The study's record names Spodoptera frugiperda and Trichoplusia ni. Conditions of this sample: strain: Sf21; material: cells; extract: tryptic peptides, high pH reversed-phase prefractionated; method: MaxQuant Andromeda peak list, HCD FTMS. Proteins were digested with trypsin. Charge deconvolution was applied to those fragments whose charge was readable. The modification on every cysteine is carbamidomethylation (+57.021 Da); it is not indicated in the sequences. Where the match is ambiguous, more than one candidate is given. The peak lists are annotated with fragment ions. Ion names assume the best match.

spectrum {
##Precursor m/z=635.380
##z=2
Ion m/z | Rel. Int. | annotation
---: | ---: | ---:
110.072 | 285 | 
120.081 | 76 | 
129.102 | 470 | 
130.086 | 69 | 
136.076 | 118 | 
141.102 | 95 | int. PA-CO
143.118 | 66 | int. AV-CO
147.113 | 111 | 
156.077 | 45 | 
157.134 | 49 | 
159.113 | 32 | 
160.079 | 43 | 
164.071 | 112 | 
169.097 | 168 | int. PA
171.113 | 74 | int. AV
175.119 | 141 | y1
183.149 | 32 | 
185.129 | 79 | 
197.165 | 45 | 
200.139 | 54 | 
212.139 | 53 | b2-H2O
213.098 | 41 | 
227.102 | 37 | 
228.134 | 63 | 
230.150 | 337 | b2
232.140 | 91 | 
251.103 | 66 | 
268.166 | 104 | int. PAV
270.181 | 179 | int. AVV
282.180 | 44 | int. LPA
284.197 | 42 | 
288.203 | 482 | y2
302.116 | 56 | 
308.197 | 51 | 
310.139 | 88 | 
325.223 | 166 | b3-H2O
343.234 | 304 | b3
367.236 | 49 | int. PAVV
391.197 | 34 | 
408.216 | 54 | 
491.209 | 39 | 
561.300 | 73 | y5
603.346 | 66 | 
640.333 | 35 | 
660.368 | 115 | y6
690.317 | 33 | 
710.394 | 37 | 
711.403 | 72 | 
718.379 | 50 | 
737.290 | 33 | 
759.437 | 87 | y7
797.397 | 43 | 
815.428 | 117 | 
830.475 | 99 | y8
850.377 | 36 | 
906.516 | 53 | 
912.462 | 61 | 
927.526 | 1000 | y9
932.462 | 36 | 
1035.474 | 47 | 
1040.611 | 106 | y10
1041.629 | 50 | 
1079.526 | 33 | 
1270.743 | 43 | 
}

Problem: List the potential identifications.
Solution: TKLPAVVSADLR (99%)

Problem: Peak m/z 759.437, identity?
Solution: The ion observed at m/z 759.437 is y7. It represents the last 7 residues (VVSADLR), charge 1+.

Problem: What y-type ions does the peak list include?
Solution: y1, y2, y5, y6, y7, y8, y9 and y10.